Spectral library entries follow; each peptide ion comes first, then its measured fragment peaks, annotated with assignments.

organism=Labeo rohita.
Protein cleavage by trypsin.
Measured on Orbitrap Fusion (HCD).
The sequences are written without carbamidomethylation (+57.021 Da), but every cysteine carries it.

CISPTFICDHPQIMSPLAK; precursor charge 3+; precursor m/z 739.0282
* 104.05 -> 619 (imm. M)
* 120.08 -> 662 (imm. F)
* 129.10 -> 745 (y1-18)
* 130.08 -> 494 (y1-17)
* 133.04 -> 898 (a1)
* 136.07 -> 948
* 147.11 -> 832 (y1)
* 155.12 -> 607
* 159.09 -> 439
* 161.04 -> 397
* 173.46 -> 1609
* 173.48 -> 1545
* 183.11 -> 540
* 201.12 -> 1642 (y2-17)
* 211.11 -> 427
* 218.15 -> 850 (y2)
* 229.12 -> 1135
* 246.12 -> 10000 (a2)
* 248.12 -> 353
* 258.11 -> 490
* 260.10 -> 1052
* 265.12 -> 358
* 274.12 -> 2705 (b2)
* 286.14 -> 327 (internal-SPT)
* 342.15 -> 327
* 343.14 -> 440 (b3-18)
* 344.13 -> 536
* 346.17 -> 533 (internal-PTF)
* 361.15 -> 1790 (b3)
* 389.15 -> 651 (internal-ICD)
* 415.19 -> 480
* 428.28 -> 1112 (y4)
* 437.18 -> 950
* 475.28 -> 632
* 515.31 -> 533 (y5)
* 550.79 -> 327
* 588.37 -> 515
* 619.31 -> 604
* 646.35 -> 453 (y6)
* 675.40 -> 1271
* 698.34 -> 1172
* 755.38 -> 693 (y13^2)
* 779.37 -> 967
* 828.91 -> 708 (y14^2)
* 829.41 -> 1055 (y14^2 isotope)
* 861.48 -> 1564
* 871.38 -> 565
* 879.43 -> 671 (y15^2)
* 879.94 -> 793 (y15^2 isotope)
* 926.44 -> 385
* 927.96 -> 1927 (y16^2)
* 958.40 -> 443
* 963.46 -> 471
* 971.48 -> 2422 (y17^2)
* 971.98 -> 3542 (y17^2 isotope)
* 984.55 -> 1439 (y9)
* 987.99 -> 363
* 988.49 -> 538
* 990.52 -> 1819
* 1101.54 -> 453
* 1118.57 -> 822
* 1121.60 -> 513 (y10)
* 1249.61 -> 761
* 1396.65 -> 634 (y12)
Chance of being right: 0.99

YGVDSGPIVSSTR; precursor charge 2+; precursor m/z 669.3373
* 120.08 -> 1230
* 129.10 -> 2358
* 136.07 -> 6104 (imm. Y)
* 147.11 -> 1001
* 173.47 -> 8965
* 173.49 -> 970
* 175.12 -> 3494 (y1)
* 193.10 -> 1022 (a2)
* 212.06 -> 1261
* 215.14 -> 1111
* 221.09 -> 6255 (b2)
* 230.08 -> 2607
* 243.11 -> 1242
* 243.13 -> 1956
* 254.15 -> 2129
* 275.14 -> 933
* 320.16 -> 939 (b3)
* 327.09 -> 1696
* 343.01 -> 1332
* 344.12 -> 1098
* 355.07 -> 1220
* 357.07 -> 1047
* 359.03 -> 2256
* 360.02 -> 1285
* 361.02 -> 2639
* 361.14 -> 1255
* 363.20 -> 981 (y3)
* 380.22 -> 1104 (y7^2)
* 431.08 -> 1041
* 435.18 -> 1638 (b4)
* 438.12 -> 1550
* 450.23 -> 3735 (y4)
* 455.15 -> 953
* 472.17 -> 1197
* 475.26 -> 1030
* 490.26 -> 2271
* 549.30 -> 3147 (y5)
* 561.29 -> 2991
* 591.29 -> 1294
* 592.29 -> 1582
* 640.40 -> 1026
* 648.33 -> 5830
* 661.32 -> 1466
* 662.33 -> 1787
* 719.36 -> 9810
* 759.43 -> 8018 (y7)
* 775.41 -> 881
* 776.41 -> 1766
* 816.45 -> 6094 (y8)
* 866.43 -> 8154
* 876.44 -> 1095
* 878.45 -> 877
* 903.48 -> 7793 (y9)
* 933.48 -> 1761
* 934.47 -> 3391
* 935.48 -> 4246
* 994.49 -> 2009
* 995.48 -> 892
* 1018.51 -> 10000 (y10)
* 1063.52 -> 1576
* 1064.52 -> 2253
* 1094.51 -> 1193
* 1117.56 -> 1421 (y11)
* 1174.59 -> 2529 (y12)
Chance of being right: 0.99

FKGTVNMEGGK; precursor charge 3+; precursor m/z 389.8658
* 102.05 -> 610 (imm. E)
* 104.05 -> 2329 (imm. M)
* 110.07 -> 377
* 120.08 -> 5195 (imm. F)
* 129.10 -> 10000 (y1-18)
* 130.09 -> 2454 (y1-17)
* 131.08 -> 617 (y3^2)
* 141.06 -> 358 (internal-GT-18)
* 147.11 -> 3374 (y1)
* 153.06 -> 392
* 159.08 -> 511 (internal-GT)
* 169.06 -> 493
* 170.09 -> 470
* 173.13 -> 478
* 173.48 -> 597
* 175.12 -> 731
* 186.12 -> 1650 (y2-18)
* 187.11 -> 415 (y2-17)
* 204.13 -> 3184 (y2)
* 214.12 -> 679 (internal-VN)
* 217.13 -> 511
* 218.09 -> 505 (internal-NM-28)
* 226.12 -> 425
* 229.06 -> 428
* 230.65 -> 1059
* 233.09 -> 486 (internal-ME-28)
* 235.64 -> 353
* 240.13 -> 812
* 244.15 -> 1022
* 244.65 -> 327
* 246.09 -> 367 (internal-NM)
* 253.16 -> 1357
* 261.09 -> 489 (internal-ME)
* 261.15 -> 9277 (y3)
* 271.14 -> 318
* 276.17 -> 1306 (b2)
* 288.20 -> 474
* 297.15 -> 779 (internal-TVN-18)
* 301.12 -> 497
* 313.19 -> 521
* 315.16 -> 1869 (internal-TVN)
* 333.19 -> 377 (b3)
* 354.18 -> 317
* 358.24 -> 458
* 372.18 -> 5269 (y4-18)
* 386.24 -> 363 (internal-KGTV)
* 396.22 -> 454
* 406.24 -> 346 (a4)
* 414.23 -> 740
* 416.23 -> 1123 (b4-18)
* 434.24 -> 1237 (b4)
* 485.22 -> 434
* 500.28 -> 426
* 505.31 -> 514 (a5)
* 515.29 -> 702 (b5-18)
* 521.23 -> 2374 (y5)
* 531.23 -> 317
* 533.30 -> 900 (b5)
* 600.24 -> 353
* 618.25 -> 1243 (y6-17)
* 630.32 -> 328 (b6-17)
* 635.28 -> 1306 (y6)
* 647.35 -> 894 (b6)
* 673.36 -> 3735
Chance of being right: 0.99

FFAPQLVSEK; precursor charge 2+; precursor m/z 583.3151
* 101.07 -> 588 (imm. Q)
* 102.05 -> 530 (imm. E)
* 110.07 -> 892
* 120.08 -> 10000 (imm. F)
* 129.10 -> 1866 (y1-18)
* 130.08 -> 815 (y1-17)
* 136.07 -> 4150
* 141.10 -> 525 (internal-AP-28)
* 143.12 -> 1176
* 147.11 -> 1917 (y1)
* 148.07 -> 874
* 155.08 -> 534
* 159.09 -> 565
* 169.10 -> 580 (internal-AP)
* 173.47 -> 4558
* 175.12 -> 948
* 185.16 -> 1470 (internal-LV-28)
* 193.10 -> 505
* 199.18 -> 673
* 200.14 -> 592
* 204.13 -> 590
* 213.16 -> 581 (internal-LV)
* 226.12 -> 1521 (internal-PQ)
* 242.15 -> 1306 (internal-QL)
* 259.11 -> 1383
* 261.16 -> 533
* 267.15 -> 9673 (a2)
* 277.12 -> 2372
* 278.12 -> 755
* 295.14 -> 5854 (b2)
* 304.13 -> 508
* 322.14 -> 525
* 331.19 -> 613
* 339.20 -> 1501 (internal-PQL)
* 360.22 -> 690
* 363.18 -> 1569 (y3)
* 366.18 -> 846 (b3)
* 378.14 -> 818
* 396.17 -> 615
* 400.73 -> 3801 (y7^2)
* 432.23 -> 1327
* 438.27 -> 788 (internal-PQLV)
* 462.25 -> 1089 (y4)
* 491.26 -> 659
* 509.31 -> 627
* 526.25 -> 804
* 575.34 -> 1495 (y5)
* 604.35 -> 1003
* 627.29 -> 1368
* 672.26 -> 840
* 673.40 -> 572
* 703.39 -> 1201 (y6)
* 733.39 -> 1827
* 734.38 -> 638
* 738.33 -> 526
* 755.35 -> 997
* 800.45 -> 7144 (y7)
* 819.33 -> 1022
* 826.39 -> 840
* 827.49 -> 1310
* 844.42 -> 1169
* 861.45 -> 886
* 871.48 -> 5435 (y8)
* 1018.55 -> 817 (y9)
Chance of being right: 0.99

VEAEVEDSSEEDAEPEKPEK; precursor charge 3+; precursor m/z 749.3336
* 102.05 -> 1061 (imm. E)
* 116.10 -> 704
* 120.08 -> 620
* 125.93 -> 511
* 129.10 -> 952 (y1-18)
* 150.43 -> 513
* 152.97 -> 748
* 155.08 -> 794
* 166.74 -> 638
* 173.09 -> 873 (internal-EA-28)
* 173.47 -> 10000
* 175.58 -> 690
* 201.09 -> 1332 (internal-EA)
* 201.12 -> 5967 (a2)
* 223.13 -> 721
* 229.12 -> 6230 (b2)
* 244.03 -> 720
* 248.40 -> 670
* 279.71 -> 782
* 286.14 -> 698
* 300.15 -> 2117 (b3)
* 305.71 -> 713
* 350.93 -> 947
* 355.20 -> 1246 (y3-18)
* 373.21 -> 3420 (y3)
* 429.19 -> 1906 (b4)
* 478.42 -> 704
* 492.48 -> 737
* 571.79 -> 822
* 591.81 -> 1005
* 669.29 -> 1923
* 727.39 -> 5044 (y6)
* 731.35 -> 922
* 795.34 -> 1674 (y14^2)
* 851.36 -> 1125
* 859.86 -> 2101 (y15^2)
* 909.39 -> 2646 (y16^2)
* 927.46 -> 1188 (y8)
* 939.47 -> 1123
* 996.50 -> 1294
* 999.52 -> 904
* 1009.42 -> 2844 (y18^2)
* 1042.49 -> 1241 (y9)
* 1300.59 -> 1063 (y11)
Chance of being right: 0.99

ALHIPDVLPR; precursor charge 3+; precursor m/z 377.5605
* 100.68 -> 414
* 101.05 -> 459
* 110.07 -> 2338 (imm. H)
* 119.40 -> 505
* 120.08 -> 1033
* 129.10 -> 493
* 134.68 -> 574
* 136.59 -> 686 (y2^2)
* 138.07 -> 682
* 147.11 -> 681
* 149.02 -> 1329
* 168.83 -> 604
* 173.30 -> 626
* 173.46 -> 5591
* 173.48 -> 4321
* 175.12 -> 6201 (y1)
* 183.15 -> 575
* 222.02 -> 956
* 223.15 -> 1685 (internal-LH-28)
* 246.95 -> 812
* 251.15 -> 2534 (internal-LH)
* 254.16 -> 778 (y2-18)
* 255.14 -> 2191 (y2-17)
* 263.14 -> 1010
* 264.14 -> 1525
* 264.71 -> 663
* 272.17 -> 10000 (y2)
* 304.17 -> 1326 (b3-18)
* 322.18 -> 9399 (b3)
* 385.25 -> 2186 (y3)
* 435.27 -> 4026 (b4)
* 484.32 -> 1892 (y4)
* 485.33 -> 951
* 647.34 -> 1213 (b6)
* 1052.15 -> 784
Chance of being right: 0.99